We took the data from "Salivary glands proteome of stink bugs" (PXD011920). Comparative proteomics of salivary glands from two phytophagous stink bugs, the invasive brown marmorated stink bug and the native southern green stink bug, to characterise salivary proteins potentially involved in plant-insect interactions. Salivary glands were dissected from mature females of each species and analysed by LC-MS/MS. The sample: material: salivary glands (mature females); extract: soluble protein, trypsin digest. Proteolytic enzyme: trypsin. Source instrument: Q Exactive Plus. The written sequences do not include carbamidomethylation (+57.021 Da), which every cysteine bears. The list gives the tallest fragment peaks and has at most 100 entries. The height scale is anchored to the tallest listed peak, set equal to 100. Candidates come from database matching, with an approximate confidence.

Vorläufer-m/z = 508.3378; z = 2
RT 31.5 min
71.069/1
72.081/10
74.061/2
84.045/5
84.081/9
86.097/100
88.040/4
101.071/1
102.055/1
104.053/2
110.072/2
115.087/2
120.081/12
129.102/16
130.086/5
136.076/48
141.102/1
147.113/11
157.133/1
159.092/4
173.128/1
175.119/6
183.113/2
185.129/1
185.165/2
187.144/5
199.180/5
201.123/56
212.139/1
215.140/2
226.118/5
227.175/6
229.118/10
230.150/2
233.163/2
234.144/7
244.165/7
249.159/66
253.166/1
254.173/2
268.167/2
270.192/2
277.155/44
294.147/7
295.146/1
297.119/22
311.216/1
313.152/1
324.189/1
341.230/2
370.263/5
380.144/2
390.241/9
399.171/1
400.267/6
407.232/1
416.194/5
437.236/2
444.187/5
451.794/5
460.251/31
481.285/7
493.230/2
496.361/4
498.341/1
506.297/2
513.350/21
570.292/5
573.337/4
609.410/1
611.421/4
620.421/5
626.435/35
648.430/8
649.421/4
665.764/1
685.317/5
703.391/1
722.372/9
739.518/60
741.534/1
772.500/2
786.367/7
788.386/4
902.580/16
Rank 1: IYLLIRPK
Assignment confidence: low
Not ruled out: IYLIIRPK - low
Neutral mass: 1014.661 Da
Peaks accounted for (best match): Imm-L/I 86.10 | a2 249.16 | y6 739.52 | Imm-Y 136.08 | b2 277.16 | y5 626.44 | y4 513.35 | y1-H2O 129.10 | y7 902.58 | y1 147.11 | Imm-K-NH3 84.08 | b3 390.24 | y2 244.17 | y3 400.27 | int LL 227.18 | y7²⁺ 451.79 | int LL-CO 199.18 | y1-NH3 130.09 | y6²⁺ 370.26 | int LLIR 496.36 | b6 772.50 | int IR 270.19 | y5-NH3 609.41